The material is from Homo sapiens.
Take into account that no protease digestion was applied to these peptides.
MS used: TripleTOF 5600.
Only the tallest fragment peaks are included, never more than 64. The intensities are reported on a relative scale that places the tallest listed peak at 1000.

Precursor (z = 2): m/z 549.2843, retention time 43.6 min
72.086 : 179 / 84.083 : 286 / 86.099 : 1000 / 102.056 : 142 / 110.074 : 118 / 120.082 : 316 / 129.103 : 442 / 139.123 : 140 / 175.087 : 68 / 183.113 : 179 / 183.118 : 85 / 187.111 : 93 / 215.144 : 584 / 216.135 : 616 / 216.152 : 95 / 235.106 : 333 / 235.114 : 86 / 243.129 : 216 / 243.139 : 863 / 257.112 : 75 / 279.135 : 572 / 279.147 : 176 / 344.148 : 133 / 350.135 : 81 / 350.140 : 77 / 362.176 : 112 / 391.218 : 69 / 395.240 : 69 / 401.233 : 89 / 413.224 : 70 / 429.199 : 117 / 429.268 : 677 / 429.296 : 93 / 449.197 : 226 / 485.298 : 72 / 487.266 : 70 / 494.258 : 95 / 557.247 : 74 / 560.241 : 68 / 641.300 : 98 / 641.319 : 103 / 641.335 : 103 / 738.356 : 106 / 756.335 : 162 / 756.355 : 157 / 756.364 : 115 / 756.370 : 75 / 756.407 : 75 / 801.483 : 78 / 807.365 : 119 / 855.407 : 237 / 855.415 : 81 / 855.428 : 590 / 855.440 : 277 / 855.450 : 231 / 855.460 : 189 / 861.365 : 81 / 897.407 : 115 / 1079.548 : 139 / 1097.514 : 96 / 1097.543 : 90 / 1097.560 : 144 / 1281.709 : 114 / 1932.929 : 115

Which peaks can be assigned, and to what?
y2 +PY 279.135 | y4 +SK 494.258 | y5 +F 641.335 | y6 +D 756.355 | y7 +V 855.428 | y6-H2O 738.356 | precursor 1097.560 | EVD internal 344.148 | DFS internal 350.135 | imm L/I 86.099 | imm E 102.056 | imm F 120.082

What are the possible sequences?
{"IEVDFSKPY": "99%"}